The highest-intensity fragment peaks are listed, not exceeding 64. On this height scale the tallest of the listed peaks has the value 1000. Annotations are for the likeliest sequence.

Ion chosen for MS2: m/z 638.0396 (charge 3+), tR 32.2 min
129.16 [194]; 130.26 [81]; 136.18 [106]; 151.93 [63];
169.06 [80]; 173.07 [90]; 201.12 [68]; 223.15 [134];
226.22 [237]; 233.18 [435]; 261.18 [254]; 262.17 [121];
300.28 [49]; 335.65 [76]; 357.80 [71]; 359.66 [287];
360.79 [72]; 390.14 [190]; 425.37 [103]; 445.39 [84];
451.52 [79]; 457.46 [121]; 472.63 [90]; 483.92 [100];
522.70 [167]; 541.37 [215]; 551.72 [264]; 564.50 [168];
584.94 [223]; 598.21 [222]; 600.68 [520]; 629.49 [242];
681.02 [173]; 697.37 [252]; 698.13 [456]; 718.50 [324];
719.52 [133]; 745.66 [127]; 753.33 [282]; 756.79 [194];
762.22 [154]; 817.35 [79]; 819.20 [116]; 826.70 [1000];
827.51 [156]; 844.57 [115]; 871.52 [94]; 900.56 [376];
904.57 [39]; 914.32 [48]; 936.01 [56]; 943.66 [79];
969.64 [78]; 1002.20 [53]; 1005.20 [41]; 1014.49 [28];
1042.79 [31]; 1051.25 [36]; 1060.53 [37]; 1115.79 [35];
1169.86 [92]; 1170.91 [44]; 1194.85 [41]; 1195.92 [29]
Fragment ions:
718.50  y6
359.66  y6(2+)
943.66  y8 +PK
472.63  y8(2+)
584.94  y10(2+) +PK
697.37  y12(2+) +PK
762.22  y13(2+) +E
826.70  y14(2+) +E
600.68  y15(3+) +F
261.18  b2 +LF
390.14  b3 +E
969.64  b8
1194.85  b10 +PK
233.18  a2
598.21  b10(2+) or b5-18
719.52  y6 M+1
1195.92  b10 M+1
Top candidate: LFEEPKPKPKPVLFSR
Estimated confidence: 0.99
Modified residues: none
Molecular formula: C92H146N22O22
Calculated monoisotopic mass: 1911.0982 Da
Explained intensity: 43%
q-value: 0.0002
Taxon: Mus musculus
Precursor neutral mass: 1911.097 Da
Stretches of unproven order: P5-K6, P7-K8, P9-K10, P11-R16

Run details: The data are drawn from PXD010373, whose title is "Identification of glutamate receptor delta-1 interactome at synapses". Species: Mus musculus. Conditions of this sample: strain: Swiss; material: brain synaptic membrane fraction; time: postnatal day 15; extract: immunoprecipitation, on-bead tryptic digest. The proteins had been digested by trypsin. Precursors were fragmented using HCD; instrument: Orbitrap Fusion Lumos. Expect fragment mass errors of up to 0.5 m/z.